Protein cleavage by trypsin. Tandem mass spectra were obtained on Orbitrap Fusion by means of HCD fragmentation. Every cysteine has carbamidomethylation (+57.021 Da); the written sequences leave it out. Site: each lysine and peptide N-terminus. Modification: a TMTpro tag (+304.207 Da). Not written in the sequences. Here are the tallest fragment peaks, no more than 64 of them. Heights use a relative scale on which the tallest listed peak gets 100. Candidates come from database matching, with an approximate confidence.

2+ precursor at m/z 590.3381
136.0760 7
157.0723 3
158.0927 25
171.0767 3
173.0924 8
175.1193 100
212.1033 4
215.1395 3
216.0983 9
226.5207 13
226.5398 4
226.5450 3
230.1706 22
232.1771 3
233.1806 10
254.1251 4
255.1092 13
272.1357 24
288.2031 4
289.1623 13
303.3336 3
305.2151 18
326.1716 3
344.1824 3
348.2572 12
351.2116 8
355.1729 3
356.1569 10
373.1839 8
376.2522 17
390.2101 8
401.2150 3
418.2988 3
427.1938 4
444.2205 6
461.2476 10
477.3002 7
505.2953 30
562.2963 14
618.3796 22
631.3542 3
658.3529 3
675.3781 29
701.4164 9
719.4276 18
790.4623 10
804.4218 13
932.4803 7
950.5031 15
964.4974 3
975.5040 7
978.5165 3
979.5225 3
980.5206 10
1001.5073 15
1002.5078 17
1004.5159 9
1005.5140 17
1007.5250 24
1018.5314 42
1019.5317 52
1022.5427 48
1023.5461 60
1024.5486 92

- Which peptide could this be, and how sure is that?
  1. AELTATNR (prob. 99%)

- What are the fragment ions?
  * 175.12 = y1
* 505.30 = b2
* 675.38 = y6
* 158.09 = y1-NH3
* 272.14 = y2-NH3
* 618.38 = b3
* 305.22 = intact tag
* 719.43 = b4
* 376.25 = b1
* 562.30 = y5
* 289.16 = y2
* 804.42 = y7
* 348.26 = a1
* 461.25 = y4
* 790.46 = b5
* 701.42 = b4-H2O
* 390.21 = y3
* 373.18 = y3-NH3
* 477.30 = a2
* 444.22 = y4-NH3
* 326.17 = internal ELT-H2O
* 344.18 = internal ELT
* 658.35 = y6-NH3

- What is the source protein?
  Kazrin (Kazn, Q5FWS6), residues 28 to 35.